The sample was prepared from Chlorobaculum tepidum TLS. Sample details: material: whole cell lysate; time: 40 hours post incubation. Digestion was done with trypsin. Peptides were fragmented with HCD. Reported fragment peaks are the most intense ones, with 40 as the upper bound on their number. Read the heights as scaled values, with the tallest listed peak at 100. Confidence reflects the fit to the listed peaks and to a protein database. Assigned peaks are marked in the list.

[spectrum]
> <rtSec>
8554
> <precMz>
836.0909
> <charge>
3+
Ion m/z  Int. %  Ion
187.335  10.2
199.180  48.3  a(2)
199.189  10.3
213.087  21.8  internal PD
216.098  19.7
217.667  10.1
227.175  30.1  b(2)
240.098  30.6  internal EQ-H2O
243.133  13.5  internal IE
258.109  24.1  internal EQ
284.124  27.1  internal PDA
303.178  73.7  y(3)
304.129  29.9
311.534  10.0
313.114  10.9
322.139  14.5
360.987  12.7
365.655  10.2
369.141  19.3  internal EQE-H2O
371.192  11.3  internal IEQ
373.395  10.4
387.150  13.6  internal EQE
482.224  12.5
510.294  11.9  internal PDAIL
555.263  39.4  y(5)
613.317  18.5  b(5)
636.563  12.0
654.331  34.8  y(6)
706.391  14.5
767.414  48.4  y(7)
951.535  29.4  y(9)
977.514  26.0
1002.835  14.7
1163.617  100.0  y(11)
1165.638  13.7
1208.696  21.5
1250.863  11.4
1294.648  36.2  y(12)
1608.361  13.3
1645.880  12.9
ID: LIEQEIENSGVMPDAILVHDGAR, 90%
Formula: C107H176N30O37S; Theoretical neutral mass: 2505.2533 Da; Error: -1.0 ppm; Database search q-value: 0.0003; Organism: Chlorobaculum tepidum; Precursor neutral mass: 2505.251 Da